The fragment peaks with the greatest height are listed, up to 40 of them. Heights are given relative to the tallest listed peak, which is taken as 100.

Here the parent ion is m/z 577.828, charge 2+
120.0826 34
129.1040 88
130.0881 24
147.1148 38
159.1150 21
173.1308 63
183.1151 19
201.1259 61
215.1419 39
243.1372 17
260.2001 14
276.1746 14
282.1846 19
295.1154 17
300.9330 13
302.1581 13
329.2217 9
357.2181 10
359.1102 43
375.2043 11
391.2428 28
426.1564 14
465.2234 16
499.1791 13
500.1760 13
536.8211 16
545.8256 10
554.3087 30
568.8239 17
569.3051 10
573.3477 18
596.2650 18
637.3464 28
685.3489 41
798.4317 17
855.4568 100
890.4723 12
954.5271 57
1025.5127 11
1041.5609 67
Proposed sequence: ISVGIMYMIK
Chance of being right: 0.99
Modifications: none
Molecular formula: C53H91N11O13S2
Calculated monoisotopic mass: 1153.6239 Da
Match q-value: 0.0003
Protein: DNA-directed RNA polymerase subunit beta (rpoB, A0AAW9JRT0)
Position in protein: 1029-1038
Protein's organism: Carnobacterium maltaromaticum
Precursor neutral mass: 1153.641 Da
Order not fixed by the main ion series: none
Fragment assignments: [(129.10, "y_1-18"), (130.09, "y_1-17"), (147.11, "y_1"), (173.13, "a_2"), (183.12, "b_2-18"), (201.13, "b_2"), (260.20, "y_2"), (282.18, "b_3-18"), (295.12, "int MY"), (302.16, "int GIM"), (329.22, "a_4"), (357.22, "b_4"), (391.24, "y_3"), (426.16, "int MYM"), (465.22, "int GIMY"), (554.31, "y_4"), (568.82, "precursor-18(2+)"), (685.35, "y_5"), (798.43, "y_6"), (855.46, "y_7"), (954.53, "y_8"), (1041.56, "y_9")]

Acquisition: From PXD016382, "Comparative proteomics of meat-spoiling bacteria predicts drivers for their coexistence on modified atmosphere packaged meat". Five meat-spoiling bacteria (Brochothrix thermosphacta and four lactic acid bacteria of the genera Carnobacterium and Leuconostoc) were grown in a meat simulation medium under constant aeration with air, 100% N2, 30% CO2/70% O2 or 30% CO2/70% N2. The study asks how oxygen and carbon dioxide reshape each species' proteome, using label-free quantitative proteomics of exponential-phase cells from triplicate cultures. Recorded for this sample: material: bacterial cells; medium: meat simulation medium; time: exponential growth phase. The proteins were cleaved with trypsin. Fragmentation was carried out by HCD, with Q Exactive HF-X as the instrument.